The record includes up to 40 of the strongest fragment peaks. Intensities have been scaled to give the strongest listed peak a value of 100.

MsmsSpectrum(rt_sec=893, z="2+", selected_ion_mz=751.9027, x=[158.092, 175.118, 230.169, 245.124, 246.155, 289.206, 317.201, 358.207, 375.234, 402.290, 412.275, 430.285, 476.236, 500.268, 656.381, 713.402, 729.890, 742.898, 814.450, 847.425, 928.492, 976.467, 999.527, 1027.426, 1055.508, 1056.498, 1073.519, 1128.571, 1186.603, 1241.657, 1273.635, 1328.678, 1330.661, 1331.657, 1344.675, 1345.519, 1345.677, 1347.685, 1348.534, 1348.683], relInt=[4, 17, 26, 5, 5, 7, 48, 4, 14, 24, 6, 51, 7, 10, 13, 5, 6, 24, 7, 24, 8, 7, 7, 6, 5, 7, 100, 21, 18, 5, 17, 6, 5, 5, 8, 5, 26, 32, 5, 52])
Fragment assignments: y1 at 175.118 | y3 at 375.234 | y8 at 847.425 | y9 at 976.467 | y10 at 1073.519 | y11 at 1186.603 | b1 at 317.201 | b2 at 430.285 | b4 at 656.381 | b5 at 713.402 | b6 at 814.450 | b7 at 928.492 | b8 at 999.527 | b9 at 1128.571 | b10 at 1241.657 | b11 at 1328.678 | y1-17 at 158.092 | y2-17 at 245.124 | y3-17 at 358.207 | y10-18 at 1055.508 | y10-17 at 1056.498 | b2-18 at 412.275 | a1 at 289.206 | a2 at 402.290 | prec-18^2 at 742.898 | intact tag at 230.169
Possible identities:
1) [TMT6plex]-SLPEGTNAELSR - firm
Modifications: a TMT 6/10/11-plex tag on the N-terminus | Theoretical neutral mass: 1501.7939 Da | Error: -2.0 ppm | Bonds covered: 11 of 11 | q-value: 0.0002 | From protein: Cyclin-dependent kinase 1 (CTHT_0041820, G0SAC8) | Location: 106-117 | Stretches of unproven order: none

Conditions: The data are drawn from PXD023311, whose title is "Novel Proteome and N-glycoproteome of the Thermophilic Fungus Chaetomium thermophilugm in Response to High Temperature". Sampled organism(s): Thermochaetoides thermophila. Cleavage enzyme: trypsin. Instrument: Q Exactive Plus (fragmentation by HCD).